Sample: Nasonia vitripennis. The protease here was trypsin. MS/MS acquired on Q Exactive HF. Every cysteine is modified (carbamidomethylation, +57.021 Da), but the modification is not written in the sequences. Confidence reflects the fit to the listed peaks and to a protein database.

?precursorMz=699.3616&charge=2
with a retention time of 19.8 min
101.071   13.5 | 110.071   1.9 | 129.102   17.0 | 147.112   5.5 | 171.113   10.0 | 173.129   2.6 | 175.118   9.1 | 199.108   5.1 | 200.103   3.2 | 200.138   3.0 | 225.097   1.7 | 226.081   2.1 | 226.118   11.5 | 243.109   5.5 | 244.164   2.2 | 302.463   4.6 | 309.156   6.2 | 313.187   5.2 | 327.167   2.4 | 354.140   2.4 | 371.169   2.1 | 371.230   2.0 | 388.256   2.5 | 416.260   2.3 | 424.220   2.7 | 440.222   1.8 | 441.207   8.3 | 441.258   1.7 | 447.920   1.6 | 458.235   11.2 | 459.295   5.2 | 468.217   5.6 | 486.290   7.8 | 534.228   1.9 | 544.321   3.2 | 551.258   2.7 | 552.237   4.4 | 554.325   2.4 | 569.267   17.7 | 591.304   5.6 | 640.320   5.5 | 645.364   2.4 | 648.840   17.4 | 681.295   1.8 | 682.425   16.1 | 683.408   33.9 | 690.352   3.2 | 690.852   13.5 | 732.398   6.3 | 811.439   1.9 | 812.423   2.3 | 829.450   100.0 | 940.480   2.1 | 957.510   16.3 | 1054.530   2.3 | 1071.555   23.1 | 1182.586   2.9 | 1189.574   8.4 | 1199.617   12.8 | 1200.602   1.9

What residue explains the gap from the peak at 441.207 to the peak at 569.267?
That is a gap of 128.060, so it matches glutamine (Q) (residue mass 128.059).

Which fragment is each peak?
101.071,imm(Q)
171.113,a2
175.118,y1
199.108,b2
226.118,int(PQ)
243.109,int(QN)
309.156,b3-H2O
327.167,b3
371.169,int(QNQ)
416.260,y3
441.207,b4
468.217,int(PQNQ)
544.321,y4
551.258,b5-H2O
552.237,b5-NH3
569.267,b5
591.304,y10-H2O^2
640.320,y11-NH3^2
645.364,y5
648.840,y11^2
690.352,precursor-H2O^2
690.852,precursor-NH3^2
732.398,y6
811.439,y7-H2O
812.423,y7-NH3
829.450,y7
940.480,y8-NH3
957.510,y8
1054.530,y9-NH3
1071.555,y9
1182.586,y10-NH3
1199.617,y10

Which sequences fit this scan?
TPQNQPSTQQLR (almost certain, 99%)

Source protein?
Gawky (A0A7M7PZ77), residues 1608 to 1619 (other genes whose proteins hold it: 15).

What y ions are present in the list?
y1, y3, y4, y5, y6, y7, y8, y9, y10 and y11.

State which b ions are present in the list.
b2, b3, b4 and b5.